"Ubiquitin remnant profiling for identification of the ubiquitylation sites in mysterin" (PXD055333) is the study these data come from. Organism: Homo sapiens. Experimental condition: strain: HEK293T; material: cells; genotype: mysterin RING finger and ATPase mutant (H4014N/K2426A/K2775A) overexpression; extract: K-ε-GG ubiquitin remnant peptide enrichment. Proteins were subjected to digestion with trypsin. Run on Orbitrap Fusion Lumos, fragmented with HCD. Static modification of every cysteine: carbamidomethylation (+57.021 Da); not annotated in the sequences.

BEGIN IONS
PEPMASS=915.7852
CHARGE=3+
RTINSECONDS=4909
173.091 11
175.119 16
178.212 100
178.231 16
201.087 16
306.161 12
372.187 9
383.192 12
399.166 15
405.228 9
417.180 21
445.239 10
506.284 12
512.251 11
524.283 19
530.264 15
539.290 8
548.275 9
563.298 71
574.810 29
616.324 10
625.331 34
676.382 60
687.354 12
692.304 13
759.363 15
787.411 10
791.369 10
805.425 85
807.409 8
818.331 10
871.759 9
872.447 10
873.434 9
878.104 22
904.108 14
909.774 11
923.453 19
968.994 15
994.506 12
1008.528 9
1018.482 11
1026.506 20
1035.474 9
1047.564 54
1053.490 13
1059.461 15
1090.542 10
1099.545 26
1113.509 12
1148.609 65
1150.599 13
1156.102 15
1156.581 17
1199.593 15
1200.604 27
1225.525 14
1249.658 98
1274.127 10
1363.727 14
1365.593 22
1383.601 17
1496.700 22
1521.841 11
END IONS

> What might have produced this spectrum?
  EAFSLFDKDGDGTITTK(+114.04)ELGTVMR | 99%

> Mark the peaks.
1249.658 [y10] | 805.425 [y7] | 563.298 [y5] | 1148.609 [y9] | 676.382 [y6] | 1047.564 [y8] | 625.331 [y10²⁺] | 574.810 [y9²⁺] | 1099.545 [y19²⁺] | 1365.593 [b13-H2O] | 1496.700 [b14] | 417.180 [b4-H2O] | 524.283 [y8²⁺] | 1383.601 [b13] | 201.087 [b2] | 175.119 [y1] | 1156.102 [y20²⁺] | 530.264 [b5-H2O] | 1199.593 [y21²⁺] | 1225.525 [b11] | 1053.490 [b9] | 692.304 [b13²⁺] | 306.161 [y2] | 506.284 [y4] | 173.091 [a2] | 909.774 [parent-H2O³⁺] | 616.324 [y10-H2O²⁺] | 1090.542 [y19-H2O²⁺] | 787.411 [y7-H2O] | 445.239 [int TTK(+114.04)] | 372.187 [int K(+114.04)E] | 548.275 [b5] | 405.228 [y3] | 1035.474 [b18²⁺]

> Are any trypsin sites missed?
The count is 1, after K8.

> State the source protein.
Calmodulin-1 (CALM1, P0DP23), residues 15 to 38.

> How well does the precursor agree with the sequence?
We calculate m/z 915.7848, so the error is +0.4 ppm.

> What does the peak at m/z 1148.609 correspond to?
At m/z 1148.609 the ion is y9, which denotes the last 9 residues (TKELGTVMR), charge 1+.